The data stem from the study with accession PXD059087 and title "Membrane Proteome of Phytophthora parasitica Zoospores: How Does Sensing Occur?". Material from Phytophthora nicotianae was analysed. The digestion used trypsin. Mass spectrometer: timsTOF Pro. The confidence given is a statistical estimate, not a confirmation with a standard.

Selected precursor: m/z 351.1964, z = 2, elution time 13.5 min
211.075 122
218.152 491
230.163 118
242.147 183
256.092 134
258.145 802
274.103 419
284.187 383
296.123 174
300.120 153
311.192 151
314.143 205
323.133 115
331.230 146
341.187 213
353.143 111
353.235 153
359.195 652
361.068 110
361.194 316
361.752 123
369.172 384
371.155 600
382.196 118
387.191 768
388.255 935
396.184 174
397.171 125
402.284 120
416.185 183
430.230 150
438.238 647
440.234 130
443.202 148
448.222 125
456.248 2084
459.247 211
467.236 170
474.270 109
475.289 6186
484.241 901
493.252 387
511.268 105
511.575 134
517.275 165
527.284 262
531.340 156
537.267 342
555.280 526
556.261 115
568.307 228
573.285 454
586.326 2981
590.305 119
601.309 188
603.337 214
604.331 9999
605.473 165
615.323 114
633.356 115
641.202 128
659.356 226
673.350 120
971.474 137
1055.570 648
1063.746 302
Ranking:
#1 PESGLAK, 99%
Elemental formula: C30H52N8O11
Calculated monoisotopic mass: 700.3756 Da
Backbone bonds with an ion: 6 of 6
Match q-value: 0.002
Organism: Phytophthora nicotianae
Specificity: one end was not made by the enzyme
Fragment matches: 218.152 -> y_2 | 256.092 -> int. ESG-18 | 258.145 -> int. SGL | 274.103 -> int. ESG | 296.123 -> b_3-18 | 331.230 -> y_3 | 353.143 -> b_4-18 | 371.155 -> b_4 | 387.191 -> int. ESGL | 388.255 -> y_4 | 456.248 -> a_5 | 475.289 -> y_5 | 484.241 -> b_5 | 527.284 -> a_6 | 537.267 -> b_6-18 | 555.280 -> b_6 | 586.326 -> y_6-18 | 604.331 -> y_6